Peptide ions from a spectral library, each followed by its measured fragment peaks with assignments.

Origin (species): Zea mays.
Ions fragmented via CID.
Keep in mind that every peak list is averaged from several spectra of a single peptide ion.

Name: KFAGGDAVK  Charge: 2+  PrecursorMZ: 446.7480
(231.145, 49)
(251.097, 266)
(258.155, 35) (b2-18)
(259.140, 33) (b2-17)
(273.113, 29)
(279.089, 107)
(283.099, 26)
(286.184, 25)
(290.140, 26)
(317.211, 103) (y3)
(326.137, 25)
(327.125, 49)
(344.150, 52)
(354.137, 27)
(355.153, 60)
(372.144, 204)
(372.173, 38)
(400.173, 36)
(400.220, 31)
(402.174, 53)
(417.252, 42)
(420.177, 29)
(426.192, 60)
(430.164, 30)
(437.207, 55)
(443.216, 59)
(461.239, 32) (b5)
(471.212, 115)
(489.258, 59) (y5)
(491.215, 117)
(497.273, 113)
(501.196, 31)
(502.223, 29)
(514.301, 819)
(519.214, 187)
(546.281, 302) (y6)
(548.276, 38) (a6)
(558.256, 37) (b6-18)
(559.242, 65) (b6-17)
(575.272, 75)
(576.269, 177) (b6)
(590.285, 47)
(599.298, 31) (y7-18)
(613.368, 214)
(617.316, 832) (y7)
(618.278, 93)
(619.311, 204) (a7)
(620.306, 66) (a7 13C)
(629.296, 46) (b7-18)
(630.281, 51) (b7-17)
(647.305, 349) (b7)
(672.291, 33)
(688.327, 35)
(689.313, 53)
(701.351, 32)
(712.341, 43)
(718.381, 124) (a8)
(729.346, 30) (b8-17)
(743.322, 51)
(746.373, 177) (b8)
(760.341, 45)
(764.381, 999) (y8)
(774.367, 47)
(786.423, 25)
Match confidence: 99%